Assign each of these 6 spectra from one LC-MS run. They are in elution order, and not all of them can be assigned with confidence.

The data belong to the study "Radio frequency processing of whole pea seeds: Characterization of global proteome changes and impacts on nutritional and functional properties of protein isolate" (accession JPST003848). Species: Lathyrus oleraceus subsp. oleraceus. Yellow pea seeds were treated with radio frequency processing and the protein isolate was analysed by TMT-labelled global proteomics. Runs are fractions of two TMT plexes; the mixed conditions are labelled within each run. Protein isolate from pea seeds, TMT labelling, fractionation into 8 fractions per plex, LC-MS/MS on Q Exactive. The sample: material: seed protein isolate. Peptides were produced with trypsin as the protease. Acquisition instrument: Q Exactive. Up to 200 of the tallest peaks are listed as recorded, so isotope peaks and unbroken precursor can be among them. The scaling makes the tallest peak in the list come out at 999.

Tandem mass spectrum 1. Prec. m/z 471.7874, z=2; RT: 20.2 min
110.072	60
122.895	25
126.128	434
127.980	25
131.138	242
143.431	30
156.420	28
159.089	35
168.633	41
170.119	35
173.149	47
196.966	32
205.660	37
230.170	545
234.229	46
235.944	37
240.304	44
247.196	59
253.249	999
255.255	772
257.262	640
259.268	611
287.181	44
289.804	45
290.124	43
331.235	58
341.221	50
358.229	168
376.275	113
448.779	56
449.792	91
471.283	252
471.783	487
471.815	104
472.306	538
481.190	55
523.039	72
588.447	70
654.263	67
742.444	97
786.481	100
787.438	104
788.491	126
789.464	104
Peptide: unassigned

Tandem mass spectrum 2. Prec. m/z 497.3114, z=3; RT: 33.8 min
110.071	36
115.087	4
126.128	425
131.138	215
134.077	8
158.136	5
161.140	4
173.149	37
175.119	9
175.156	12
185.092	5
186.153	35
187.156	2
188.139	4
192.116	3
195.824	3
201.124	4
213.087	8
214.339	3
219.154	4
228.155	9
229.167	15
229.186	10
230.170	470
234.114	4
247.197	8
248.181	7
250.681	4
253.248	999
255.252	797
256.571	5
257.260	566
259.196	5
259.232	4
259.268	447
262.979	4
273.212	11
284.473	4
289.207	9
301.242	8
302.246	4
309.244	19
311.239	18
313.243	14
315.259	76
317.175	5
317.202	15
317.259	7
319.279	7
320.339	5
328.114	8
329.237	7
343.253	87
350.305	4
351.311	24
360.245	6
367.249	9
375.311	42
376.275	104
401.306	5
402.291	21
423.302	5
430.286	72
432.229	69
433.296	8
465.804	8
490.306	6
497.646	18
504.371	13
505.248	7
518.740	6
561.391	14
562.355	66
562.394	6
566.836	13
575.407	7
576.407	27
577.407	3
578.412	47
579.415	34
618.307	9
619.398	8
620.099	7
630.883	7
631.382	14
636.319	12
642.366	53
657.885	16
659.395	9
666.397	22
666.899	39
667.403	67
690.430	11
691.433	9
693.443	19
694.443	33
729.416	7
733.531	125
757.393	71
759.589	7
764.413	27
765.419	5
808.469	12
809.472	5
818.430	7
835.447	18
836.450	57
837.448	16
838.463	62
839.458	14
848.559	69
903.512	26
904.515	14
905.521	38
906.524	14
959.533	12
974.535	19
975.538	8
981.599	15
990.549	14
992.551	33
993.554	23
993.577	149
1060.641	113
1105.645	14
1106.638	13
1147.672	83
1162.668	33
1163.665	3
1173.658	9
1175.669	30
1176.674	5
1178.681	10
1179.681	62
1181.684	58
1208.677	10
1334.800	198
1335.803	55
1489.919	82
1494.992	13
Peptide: (tmt)-LSPDDK(tmt)K(tmt), 0.75
What each peak is:
y1 +K(tmt): 376.275
y2 +K(tmt): 733.531
y3 +D: 848.559
y5 +PD: 1060.641
y6 +S: 1147.672
b1 +(tmt)-L: 343.253
b2 +S: 430.286
b4 +PD: 642.366
b5 +D: 757.393
a1: 315.259
a2: 402.291
prec: 1489.919
intact tag: 230.170
reporter: 126.128
reporter: 131.138

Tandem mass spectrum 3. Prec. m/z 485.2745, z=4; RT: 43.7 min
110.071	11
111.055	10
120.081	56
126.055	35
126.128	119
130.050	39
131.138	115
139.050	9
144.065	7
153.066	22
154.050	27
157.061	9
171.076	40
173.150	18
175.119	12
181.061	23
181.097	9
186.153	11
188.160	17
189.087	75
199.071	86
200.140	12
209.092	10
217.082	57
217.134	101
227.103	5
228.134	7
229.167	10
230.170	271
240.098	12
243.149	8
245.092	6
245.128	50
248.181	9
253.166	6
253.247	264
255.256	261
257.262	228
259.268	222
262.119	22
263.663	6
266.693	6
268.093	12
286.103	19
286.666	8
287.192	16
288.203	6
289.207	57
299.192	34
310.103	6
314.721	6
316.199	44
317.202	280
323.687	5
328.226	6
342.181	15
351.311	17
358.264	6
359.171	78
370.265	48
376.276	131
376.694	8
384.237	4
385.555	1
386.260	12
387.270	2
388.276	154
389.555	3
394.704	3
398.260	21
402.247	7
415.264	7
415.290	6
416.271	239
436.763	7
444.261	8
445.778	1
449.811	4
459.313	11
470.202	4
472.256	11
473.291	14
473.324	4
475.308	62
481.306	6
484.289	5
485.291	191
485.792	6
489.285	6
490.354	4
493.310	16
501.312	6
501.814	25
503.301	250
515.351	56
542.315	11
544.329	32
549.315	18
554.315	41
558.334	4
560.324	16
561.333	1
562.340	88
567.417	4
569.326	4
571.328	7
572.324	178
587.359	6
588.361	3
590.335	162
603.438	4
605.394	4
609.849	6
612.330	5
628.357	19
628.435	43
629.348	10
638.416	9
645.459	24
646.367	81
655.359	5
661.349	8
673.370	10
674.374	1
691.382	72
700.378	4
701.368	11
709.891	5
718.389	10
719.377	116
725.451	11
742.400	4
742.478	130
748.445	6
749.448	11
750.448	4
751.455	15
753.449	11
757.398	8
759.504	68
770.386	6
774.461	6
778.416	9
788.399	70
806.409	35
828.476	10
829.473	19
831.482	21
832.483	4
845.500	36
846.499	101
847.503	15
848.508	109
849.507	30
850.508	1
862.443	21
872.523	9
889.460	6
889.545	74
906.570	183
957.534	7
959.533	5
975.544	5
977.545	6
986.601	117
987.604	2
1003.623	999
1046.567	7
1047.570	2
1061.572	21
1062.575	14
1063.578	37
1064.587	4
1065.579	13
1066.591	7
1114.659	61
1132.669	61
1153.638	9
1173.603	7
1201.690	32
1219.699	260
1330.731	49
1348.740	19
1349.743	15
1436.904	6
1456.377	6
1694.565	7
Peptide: unidentified

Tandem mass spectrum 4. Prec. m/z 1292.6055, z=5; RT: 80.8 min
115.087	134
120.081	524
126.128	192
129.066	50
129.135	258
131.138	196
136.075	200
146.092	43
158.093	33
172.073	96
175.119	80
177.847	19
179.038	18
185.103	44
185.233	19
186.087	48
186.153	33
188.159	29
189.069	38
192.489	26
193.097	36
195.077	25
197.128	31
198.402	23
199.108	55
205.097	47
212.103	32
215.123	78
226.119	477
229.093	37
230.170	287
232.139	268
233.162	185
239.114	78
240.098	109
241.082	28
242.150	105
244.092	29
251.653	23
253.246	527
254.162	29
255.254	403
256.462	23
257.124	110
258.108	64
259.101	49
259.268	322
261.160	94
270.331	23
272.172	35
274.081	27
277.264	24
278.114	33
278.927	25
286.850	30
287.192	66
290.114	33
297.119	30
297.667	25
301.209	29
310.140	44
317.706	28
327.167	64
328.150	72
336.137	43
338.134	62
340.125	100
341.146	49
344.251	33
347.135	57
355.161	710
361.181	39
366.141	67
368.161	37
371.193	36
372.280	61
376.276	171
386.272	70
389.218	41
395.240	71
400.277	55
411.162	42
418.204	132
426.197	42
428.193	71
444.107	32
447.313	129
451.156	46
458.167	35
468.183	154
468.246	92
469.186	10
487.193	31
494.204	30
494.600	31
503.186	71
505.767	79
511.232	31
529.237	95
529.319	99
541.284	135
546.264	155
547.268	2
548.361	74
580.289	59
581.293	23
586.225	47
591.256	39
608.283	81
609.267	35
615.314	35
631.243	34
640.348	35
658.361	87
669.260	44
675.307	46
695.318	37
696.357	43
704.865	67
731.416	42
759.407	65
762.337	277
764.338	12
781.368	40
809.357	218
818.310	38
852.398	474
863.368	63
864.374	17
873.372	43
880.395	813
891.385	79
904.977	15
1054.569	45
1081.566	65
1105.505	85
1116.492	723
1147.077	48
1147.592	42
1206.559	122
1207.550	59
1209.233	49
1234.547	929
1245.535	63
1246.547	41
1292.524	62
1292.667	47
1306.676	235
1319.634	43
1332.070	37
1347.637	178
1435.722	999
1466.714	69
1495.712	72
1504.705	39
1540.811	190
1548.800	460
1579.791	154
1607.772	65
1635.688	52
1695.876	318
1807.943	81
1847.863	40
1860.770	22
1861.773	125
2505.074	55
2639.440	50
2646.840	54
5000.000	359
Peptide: unidentified

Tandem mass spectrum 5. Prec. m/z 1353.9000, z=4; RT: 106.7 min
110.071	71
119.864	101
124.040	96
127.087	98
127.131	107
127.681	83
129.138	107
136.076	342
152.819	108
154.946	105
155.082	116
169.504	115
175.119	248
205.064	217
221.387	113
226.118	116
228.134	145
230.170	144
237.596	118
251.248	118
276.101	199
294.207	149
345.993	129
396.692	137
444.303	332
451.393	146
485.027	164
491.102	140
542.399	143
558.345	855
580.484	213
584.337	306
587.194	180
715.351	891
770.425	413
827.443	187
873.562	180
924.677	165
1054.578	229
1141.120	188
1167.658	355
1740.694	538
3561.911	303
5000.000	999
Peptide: unidentified

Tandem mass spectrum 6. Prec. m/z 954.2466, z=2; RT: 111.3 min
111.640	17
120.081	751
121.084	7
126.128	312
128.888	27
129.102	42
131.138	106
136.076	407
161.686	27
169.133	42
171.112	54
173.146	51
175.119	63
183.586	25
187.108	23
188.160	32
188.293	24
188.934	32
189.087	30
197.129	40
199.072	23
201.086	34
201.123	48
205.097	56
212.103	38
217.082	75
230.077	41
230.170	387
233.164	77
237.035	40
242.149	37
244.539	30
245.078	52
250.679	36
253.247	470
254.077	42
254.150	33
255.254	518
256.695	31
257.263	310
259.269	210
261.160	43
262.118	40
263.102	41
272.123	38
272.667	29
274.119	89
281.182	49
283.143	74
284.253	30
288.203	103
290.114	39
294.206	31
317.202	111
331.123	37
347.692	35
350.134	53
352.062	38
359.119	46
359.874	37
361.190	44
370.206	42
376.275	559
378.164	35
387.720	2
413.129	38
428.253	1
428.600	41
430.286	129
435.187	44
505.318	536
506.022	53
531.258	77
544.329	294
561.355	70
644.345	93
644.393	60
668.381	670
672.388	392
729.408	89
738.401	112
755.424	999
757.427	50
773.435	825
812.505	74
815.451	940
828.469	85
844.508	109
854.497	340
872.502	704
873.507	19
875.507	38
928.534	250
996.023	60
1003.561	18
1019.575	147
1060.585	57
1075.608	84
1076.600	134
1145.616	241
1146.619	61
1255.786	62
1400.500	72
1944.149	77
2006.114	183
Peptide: not identified